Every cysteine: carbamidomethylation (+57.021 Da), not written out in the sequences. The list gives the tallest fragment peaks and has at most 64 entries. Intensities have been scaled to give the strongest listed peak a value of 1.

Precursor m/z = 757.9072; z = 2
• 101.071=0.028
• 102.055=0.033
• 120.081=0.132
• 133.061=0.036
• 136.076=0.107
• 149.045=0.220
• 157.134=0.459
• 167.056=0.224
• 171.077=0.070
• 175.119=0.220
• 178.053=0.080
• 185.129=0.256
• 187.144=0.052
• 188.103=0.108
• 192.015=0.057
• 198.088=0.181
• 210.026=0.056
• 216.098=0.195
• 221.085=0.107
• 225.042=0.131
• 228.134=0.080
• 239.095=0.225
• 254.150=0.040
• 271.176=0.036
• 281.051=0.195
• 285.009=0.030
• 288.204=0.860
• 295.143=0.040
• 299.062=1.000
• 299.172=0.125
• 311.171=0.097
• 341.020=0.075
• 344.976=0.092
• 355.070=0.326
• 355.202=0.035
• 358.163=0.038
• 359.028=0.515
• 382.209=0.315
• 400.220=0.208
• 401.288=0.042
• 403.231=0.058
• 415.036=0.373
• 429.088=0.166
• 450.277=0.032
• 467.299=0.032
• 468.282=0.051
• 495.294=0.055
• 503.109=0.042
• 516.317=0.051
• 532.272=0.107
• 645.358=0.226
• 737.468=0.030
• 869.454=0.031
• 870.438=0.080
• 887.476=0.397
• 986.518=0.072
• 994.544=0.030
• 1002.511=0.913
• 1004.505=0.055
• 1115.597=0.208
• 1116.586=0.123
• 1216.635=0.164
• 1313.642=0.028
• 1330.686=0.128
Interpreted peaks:
y1+ 175.119
y2+ 288.204
y3+ 403.231
y4+ 532.272
y5+ 645.358
y7+ 887.476
y8+ 1002.511
y9+ 1115.597
y10+ 1216.635
y11+ 1330.686
b2+ 185.129
b3+ 299.172
b4+ 400.220
b4-H2O+ 382.209
b5-H2O+ 495.294
a2+ 157.134
a3+ 271.176
int(NT-CO) 188.103
int(NT-H2O) 198.088
int(NT) 216.098
int(LN) 228.134
int(IDE) 358.163
imm(E) 102.055
Match: ALNTIDELIEDIR
Conf.: almost certain, 99%
Mods: none
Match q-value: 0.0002
Measured neutral mass: 1513.800 Da
Order not fixed by the main ion series: A1-L2, E7-L8

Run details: Protease: trypsin. Mass spectrometer: Orbitrap Fusion. Charge deconvolution was applied to those fragments whose charge was readable.